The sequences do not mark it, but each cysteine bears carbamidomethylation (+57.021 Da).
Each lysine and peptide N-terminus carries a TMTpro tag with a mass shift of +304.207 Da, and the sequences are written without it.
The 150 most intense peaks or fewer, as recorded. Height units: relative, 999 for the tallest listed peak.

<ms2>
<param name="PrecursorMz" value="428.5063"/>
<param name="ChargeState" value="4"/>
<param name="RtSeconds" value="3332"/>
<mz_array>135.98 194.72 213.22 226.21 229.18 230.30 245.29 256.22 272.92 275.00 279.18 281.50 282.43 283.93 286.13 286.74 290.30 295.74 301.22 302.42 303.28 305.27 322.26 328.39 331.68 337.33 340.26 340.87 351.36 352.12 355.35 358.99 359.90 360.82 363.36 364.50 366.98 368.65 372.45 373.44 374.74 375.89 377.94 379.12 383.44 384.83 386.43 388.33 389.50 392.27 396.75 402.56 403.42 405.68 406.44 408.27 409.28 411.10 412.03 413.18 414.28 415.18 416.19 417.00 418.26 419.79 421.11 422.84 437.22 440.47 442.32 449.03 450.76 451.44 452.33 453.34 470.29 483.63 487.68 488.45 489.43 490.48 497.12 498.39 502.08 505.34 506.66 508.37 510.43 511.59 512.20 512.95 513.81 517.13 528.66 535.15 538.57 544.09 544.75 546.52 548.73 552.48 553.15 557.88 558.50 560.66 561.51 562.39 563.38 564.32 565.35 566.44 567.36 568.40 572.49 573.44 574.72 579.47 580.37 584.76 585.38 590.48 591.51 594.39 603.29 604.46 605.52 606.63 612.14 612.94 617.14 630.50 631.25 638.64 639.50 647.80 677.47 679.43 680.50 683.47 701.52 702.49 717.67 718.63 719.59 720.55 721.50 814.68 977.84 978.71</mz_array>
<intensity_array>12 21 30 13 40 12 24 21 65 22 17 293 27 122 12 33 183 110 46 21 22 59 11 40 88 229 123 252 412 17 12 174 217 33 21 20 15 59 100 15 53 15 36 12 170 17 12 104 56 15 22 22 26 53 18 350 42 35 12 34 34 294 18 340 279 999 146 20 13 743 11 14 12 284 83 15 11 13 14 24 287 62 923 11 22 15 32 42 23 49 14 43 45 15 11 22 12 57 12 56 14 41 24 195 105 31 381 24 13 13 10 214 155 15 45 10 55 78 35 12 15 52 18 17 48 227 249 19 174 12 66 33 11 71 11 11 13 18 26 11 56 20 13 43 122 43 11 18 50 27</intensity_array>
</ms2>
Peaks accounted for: y2 2+ at 290.30; y5 3+ at 331.68; b4-H2O 2+ at 351.36; y3 2+ at 358.99; b5 2+ at 417.00; b1 at 418.26; y4 2+ at 440.47; y1 at 451.44; y1 iso1 at 452.33; b2 at 489.43; b2 iso1 at 490.48; y5 2+ at 497.12; b7-H2O 2+ at 557.88; y6 2+ at 561.51; b3-H2O at 572.49; b3-H2O iso1 at 573.44; y2 at 579.47; y2 iso1 at 580.37; b3 at 590.48; b3 iso1 at 591.51; y7 2+ at 612.14; b4 at 719.59; b4 iso1 at 720.55
Best hit: LATELYHQK
Certainty: 0.99
Other contenders: none
PTMs: only the fixed ones
Chemical formula: C66[13C]14H129N15[15N]4O21
Monoisotopic mass: 1709.9962 Da
Bond coverage: 8 of 8
Protein's organism: Homo sapiens
Stretches of unproven order: none

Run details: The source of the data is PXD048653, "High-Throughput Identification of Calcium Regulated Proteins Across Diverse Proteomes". The sample was obtained from Homo sapiens. HEK293T lysate mixed with EGTA, CaCl2, MgCl2 or both, heated 42-62 °C, soluble fraction collected; reduced, alkylated, SP3 cleanup, LysC/trypsin digestion, TMTpro labelling, fractionation; Orbitrap Eclipse LC-MS/MS. Conditions of this sample: strain: HEK293T; material: cell lysate, soluble fraction after heating; treatment: thermal gradient 42-62 °C (PISA). enzyme=trypsin. The mass spectrometer used was Orbitrap Eclipse, with CID as the fragmentation method. Fragment masses are of low resolution, good to about 0.5 m/z.